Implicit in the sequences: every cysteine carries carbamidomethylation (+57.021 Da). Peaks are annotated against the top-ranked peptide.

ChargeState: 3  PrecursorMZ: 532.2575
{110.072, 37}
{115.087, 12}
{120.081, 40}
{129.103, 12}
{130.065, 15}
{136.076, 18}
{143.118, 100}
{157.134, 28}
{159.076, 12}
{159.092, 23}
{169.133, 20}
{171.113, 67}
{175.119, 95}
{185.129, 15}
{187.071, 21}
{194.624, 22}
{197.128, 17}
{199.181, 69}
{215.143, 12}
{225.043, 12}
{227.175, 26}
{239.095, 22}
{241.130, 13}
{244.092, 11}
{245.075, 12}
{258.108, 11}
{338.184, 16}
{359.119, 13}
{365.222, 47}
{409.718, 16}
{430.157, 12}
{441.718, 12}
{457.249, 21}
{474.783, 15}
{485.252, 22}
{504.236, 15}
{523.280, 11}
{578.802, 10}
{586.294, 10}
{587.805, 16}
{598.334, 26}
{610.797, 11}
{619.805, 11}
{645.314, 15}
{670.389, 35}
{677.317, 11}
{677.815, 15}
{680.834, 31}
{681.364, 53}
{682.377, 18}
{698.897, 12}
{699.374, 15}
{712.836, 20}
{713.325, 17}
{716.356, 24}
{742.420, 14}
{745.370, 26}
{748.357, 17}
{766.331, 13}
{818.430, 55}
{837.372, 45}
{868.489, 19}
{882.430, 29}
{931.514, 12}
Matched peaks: [(110.072, "H immonium"), (120.081, "F immonium"), (136.076, "Y immonium"), (143.118, "a2"), (171.113, "b2"), (175.119, "y1"), (258.108, "int(AAD)"), (338.184, "y2"), (359.119, "int(DEN)"), (409.718, "y6-CH4SO++"), (430.157, "int(ADEN)"), (441.718, "y6++"), (485.252, "y3"), (587.805, "y9-CH4SO++"), (598.334, "y4"), (610.797, "y9-H2O++"), (619.805, "y9++"), (645.314, "y10-CH4SO++"), (677.317, "y10++"), (677.815, "y10++ isotope"), (680.834, "y11-CH4SO++"), (712.836, "y11++"), (716.356, "y12-CH4SO++"), (745.370, "y5"), (748.357, "y12++"), (818.430, "y6-CH4SO"), (882.430, "y6"), (931.514, "y7-CH4SO")]
Peptide: VAADENLHM(ox)IFYR, probability 90%
Mods: oxidation on M9 | Monoisotopic mass: 1593.7610 Da | Precursor error: -6.4 ppm | Share of listed intensity explained: 51% | Bond coverage: 10 of 12 | Source protein: Acyl-ACP desaturase (FRAAL0670, Q0RSW0) | Position in protein: 181-193 | Taxon: Frankia alni | Neutral mass: 1593.751 Da | Stretches of unproven order: E5-L7

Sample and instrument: Sample origin: Frankia alni ACN14a. Recorded for this sample: strain: ACN14a. Proteolysis was carried out with trypsin. Instrument | Q Exactive.